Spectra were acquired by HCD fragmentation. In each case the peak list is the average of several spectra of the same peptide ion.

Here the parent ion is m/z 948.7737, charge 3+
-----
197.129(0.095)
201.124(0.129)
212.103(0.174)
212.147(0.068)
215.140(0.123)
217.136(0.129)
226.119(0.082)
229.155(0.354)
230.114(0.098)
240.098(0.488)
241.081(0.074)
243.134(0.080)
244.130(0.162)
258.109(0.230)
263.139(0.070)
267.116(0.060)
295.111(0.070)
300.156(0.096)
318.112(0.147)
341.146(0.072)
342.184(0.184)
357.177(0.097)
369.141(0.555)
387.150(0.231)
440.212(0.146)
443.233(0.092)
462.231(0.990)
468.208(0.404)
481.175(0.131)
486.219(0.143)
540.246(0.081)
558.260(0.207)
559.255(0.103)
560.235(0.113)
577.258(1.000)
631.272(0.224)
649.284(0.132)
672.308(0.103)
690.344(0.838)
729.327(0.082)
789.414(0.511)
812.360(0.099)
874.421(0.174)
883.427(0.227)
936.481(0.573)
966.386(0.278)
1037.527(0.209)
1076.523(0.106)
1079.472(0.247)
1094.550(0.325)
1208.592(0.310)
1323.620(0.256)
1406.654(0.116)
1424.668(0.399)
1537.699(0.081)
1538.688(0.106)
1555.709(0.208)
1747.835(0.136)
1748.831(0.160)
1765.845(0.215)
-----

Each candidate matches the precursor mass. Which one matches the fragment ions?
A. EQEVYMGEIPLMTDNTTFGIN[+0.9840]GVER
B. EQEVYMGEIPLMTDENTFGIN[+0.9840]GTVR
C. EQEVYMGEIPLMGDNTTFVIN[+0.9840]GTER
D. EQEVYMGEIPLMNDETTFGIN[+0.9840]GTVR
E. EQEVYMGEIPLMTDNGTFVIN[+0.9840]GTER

Select E (EQEVYMGEIPLMTDNGTFVIN[+0.9840]GTER).

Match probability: 99%
Interpreted peaks: 215.140 EI-CO internal, 230.114 a(2), 240.098 b(2)-H2O, 241.081 b(2)-NH3, 243.134 EI internal, 258.109 b(2), 263.139 VY internal, 267.116 YM-CO internal, 295.111 YM internal, 300.156 GEI internal, 318.112 MGE internal, 342.184 PLM internal, 357.177 QEV internal, 369.141 b(3)-H2O, 387.150 b(3), 443.233 PLMT internal, 462.231 y(4), 468.208 b(4)-H2O, 481.175 YMGE internal, 486.219 b(4), 558.260 PLMTD internal, 559.255 PLMTD internal 13C, 560.235 y(5)-NH3, 577.258 y(5), 631.272 b(5)-H2O, 649.284 b(5), 672.308 PLMTDN internal, 690.344 y(6), 789.414 y(7), 874.421 y(16)-H2O++, 883.427 y(16)++, 936.481 y(8), 966.386 b(8), 1037.527 y(9), 1079.472 b(9), 1094.550 y(10), 1208.592 y(11), 1323.620 y(12), 1406.654 y(13)-H2O, 1424.668 y(13), 1537.699 y(14)-H2O, 1538.688 y(14)-NH3, 1555.709 y(14), 1747.835 y(16)-H2O, 1748.831 y(16)-NH3, 1765.845 y(16)